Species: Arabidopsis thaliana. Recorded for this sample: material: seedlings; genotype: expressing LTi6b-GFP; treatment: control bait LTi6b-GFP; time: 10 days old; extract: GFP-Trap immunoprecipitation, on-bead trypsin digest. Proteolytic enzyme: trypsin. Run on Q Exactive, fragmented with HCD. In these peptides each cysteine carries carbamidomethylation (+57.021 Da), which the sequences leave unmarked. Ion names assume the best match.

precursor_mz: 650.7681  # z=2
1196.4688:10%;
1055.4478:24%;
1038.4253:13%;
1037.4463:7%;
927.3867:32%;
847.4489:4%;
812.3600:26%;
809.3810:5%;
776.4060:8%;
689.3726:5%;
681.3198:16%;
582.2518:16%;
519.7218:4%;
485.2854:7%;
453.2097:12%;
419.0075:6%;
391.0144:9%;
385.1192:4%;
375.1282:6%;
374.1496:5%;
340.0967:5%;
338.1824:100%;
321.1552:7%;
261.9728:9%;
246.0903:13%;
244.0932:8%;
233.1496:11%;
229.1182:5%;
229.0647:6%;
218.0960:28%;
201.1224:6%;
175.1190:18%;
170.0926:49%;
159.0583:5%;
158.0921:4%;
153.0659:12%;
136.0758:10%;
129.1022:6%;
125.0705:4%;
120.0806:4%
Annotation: 175.12 -> y1, 338.18 -> y2, 453.21 -> y3, 582.25 -> y4, 681.32 -> y5, 812.36 -> y6, 927.39 -> y7, 1055.45 -> y8, 246.09 -> b2, 374.15 -> b3, 158.09 -> y1-NH3, 321.16 -> y2-NH3, 1038.43 -> y8-NH3, 229.06 -> b2-NH3, 218.10 -> a2, 201.12 -> VE-CO internal, 229.12 -> VE internal, 244.09 -> QD internal, 136.08 -> imm. Y
Suggested sequence: NMQDMVEDYR, very strong
Calculated mass: 1299.5224 Da
Precursor error: -0.6 ppm
Matched intensity: 66%
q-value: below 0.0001
Source protein: Keratin, type II cytoskeletal 1 (KRT1, P04264)
Location: 258-267
Species: Homo sapiens
Order taken from the database: N1-M2